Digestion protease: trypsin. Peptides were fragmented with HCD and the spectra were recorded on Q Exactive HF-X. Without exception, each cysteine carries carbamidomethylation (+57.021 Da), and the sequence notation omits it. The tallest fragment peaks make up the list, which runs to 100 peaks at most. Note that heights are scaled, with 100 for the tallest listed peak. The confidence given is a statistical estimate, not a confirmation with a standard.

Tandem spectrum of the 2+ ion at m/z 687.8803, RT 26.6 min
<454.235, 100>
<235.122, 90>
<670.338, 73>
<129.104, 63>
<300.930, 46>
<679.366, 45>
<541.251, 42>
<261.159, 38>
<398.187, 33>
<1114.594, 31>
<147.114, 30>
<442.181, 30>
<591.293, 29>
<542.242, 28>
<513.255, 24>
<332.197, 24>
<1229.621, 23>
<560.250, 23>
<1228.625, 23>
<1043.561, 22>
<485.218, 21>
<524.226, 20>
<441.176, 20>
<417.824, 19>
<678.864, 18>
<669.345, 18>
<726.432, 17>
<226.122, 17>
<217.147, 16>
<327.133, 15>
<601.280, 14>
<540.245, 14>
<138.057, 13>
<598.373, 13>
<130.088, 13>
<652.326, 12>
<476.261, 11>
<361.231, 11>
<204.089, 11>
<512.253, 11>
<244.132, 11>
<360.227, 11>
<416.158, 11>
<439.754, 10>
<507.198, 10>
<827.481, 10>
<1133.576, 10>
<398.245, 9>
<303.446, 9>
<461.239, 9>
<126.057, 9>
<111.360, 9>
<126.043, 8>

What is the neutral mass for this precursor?
The calculation (m/z − 1.00728) × 2 returns 1373.746 Da.

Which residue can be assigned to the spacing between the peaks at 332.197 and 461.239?
Taking the difference yields 129.042, in agreement with glutamate (E), residue mass 129.043.

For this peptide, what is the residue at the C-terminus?
K (lysine).

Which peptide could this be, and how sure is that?
#1 RLQSLQTSEANK, probability 99%

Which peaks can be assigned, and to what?
m/z 147.114: y1
m/z 261.159: y2
m/z 332.197: y3
m/z 461.239: y4
m/z 598.373: b5
m/z 726.432: b6
m/z 827.481: b7
m/z 1043.561: b9
m/z 1114.594: b10
m/z 1228.625: b11
m/z 129.104: y1-H2O
m/z 130.088: y1-NH3
m/z 244.132: y2-NH3
m/z 678.864: parent-H2O++
m/z 679.366: parent-NH3++
m/z 1229.621: b11 isotope

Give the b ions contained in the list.
b5, b6, b7, b9, b10 and b11.

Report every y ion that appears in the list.
y1, y2, y3 and y4.